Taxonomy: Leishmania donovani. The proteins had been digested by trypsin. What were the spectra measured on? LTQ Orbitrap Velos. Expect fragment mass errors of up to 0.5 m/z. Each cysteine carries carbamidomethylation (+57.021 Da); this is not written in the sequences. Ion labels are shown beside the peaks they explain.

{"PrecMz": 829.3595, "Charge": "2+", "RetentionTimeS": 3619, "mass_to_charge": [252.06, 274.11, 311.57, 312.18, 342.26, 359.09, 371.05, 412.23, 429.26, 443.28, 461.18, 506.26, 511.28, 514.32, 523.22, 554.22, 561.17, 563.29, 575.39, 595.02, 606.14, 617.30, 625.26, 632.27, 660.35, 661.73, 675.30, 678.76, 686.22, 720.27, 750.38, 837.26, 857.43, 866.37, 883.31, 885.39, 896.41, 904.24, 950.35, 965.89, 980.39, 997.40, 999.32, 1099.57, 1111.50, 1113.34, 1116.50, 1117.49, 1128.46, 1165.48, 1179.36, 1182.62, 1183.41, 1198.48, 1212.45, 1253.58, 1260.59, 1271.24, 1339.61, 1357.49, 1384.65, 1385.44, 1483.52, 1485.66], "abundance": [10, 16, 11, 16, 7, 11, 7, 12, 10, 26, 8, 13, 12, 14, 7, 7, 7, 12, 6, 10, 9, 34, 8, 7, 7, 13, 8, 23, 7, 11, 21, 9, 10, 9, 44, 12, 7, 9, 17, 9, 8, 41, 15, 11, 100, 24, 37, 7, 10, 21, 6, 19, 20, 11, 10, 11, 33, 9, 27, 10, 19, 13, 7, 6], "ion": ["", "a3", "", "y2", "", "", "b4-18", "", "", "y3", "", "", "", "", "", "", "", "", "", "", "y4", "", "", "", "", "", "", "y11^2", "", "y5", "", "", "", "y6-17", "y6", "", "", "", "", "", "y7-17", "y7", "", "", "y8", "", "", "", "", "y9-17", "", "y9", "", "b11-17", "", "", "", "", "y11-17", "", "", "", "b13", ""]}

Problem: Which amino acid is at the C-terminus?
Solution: That is arginine (R).

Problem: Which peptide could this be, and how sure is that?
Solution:
* SDVSSANNYNYMHR	very high, 99%